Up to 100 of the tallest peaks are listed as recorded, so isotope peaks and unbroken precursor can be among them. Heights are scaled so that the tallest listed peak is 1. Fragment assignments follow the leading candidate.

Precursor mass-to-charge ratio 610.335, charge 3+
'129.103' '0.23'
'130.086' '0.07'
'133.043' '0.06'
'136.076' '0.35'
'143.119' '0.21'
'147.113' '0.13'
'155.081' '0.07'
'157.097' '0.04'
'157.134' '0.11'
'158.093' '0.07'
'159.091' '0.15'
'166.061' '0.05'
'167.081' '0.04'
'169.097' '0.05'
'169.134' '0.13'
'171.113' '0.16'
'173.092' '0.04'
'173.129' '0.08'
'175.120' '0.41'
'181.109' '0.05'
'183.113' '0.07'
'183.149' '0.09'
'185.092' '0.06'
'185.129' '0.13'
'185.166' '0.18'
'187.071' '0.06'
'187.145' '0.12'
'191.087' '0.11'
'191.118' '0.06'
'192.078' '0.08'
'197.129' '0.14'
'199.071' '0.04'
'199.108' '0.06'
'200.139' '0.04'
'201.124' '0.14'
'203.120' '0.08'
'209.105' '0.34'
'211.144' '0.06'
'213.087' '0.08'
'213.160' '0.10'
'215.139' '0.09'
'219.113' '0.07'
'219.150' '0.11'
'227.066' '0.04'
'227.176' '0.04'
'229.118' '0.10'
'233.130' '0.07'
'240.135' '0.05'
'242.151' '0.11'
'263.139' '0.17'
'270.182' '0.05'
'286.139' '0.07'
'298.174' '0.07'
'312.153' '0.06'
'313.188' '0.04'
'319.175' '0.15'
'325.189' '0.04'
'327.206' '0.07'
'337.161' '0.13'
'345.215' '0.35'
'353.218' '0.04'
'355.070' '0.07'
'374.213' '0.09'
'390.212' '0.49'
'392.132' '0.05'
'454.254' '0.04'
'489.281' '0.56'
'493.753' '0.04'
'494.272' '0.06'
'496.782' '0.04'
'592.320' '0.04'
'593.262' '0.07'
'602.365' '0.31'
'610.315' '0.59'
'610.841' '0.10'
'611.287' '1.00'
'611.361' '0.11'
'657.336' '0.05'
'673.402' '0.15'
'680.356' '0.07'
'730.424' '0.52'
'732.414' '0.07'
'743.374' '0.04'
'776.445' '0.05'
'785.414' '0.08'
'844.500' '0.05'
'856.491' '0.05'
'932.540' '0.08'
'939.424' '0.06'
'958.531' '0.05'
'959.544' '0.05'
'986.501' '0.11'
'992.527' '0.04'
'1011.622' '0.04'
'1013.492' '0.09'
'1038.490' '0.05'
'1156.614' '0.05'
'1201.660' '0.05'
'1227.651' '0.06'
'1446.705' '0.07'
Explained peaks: 175.120 [y1 +R]; 319.175 [y3 +GS]; 390.212 [y4 +A]; 489.281 [y5 +V]; 602.365 [y6 +L]; 673.402 [y7 +A]; 730.424 [y8 +G]; 958.531 [y10 +DL]; 494.272 [b4]; 657.336 [b5 +Y]; 986.501 [b8 +TLD]; 493.753 [b8²⁺]; 1156.614 [b10 +LG]; 1227.651 [b11 +A]; 158.093 [y1-NH3]; 242.151 [internal-LGA]; 286.139 [internal-DLG]; 136.076 [Y immonium]
Sequence: DKHLYTLDLGALVAGSR
Est. probability: 98%
Other contenders: none in contention
Elemental formula: C81H133N23O25
Matched intensity: 30%
Bond coverage: 11 of 16
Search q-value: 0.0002
Residues whose order the peaks leave open: D1-L4, T6-L7, G15-S16

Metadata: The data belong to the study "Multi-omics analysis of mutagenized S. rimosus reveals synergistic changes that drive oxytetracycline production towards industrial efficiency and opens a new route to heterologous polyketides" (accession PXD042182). Species sampled: Streptomyces rimosus subsp. rimosus. Proteins were proteolysed with trypsin. Analysis was carried out on Q Exactive HF. Fragment peaks have been charge-reduced to 1+ wherever their charge could be determined.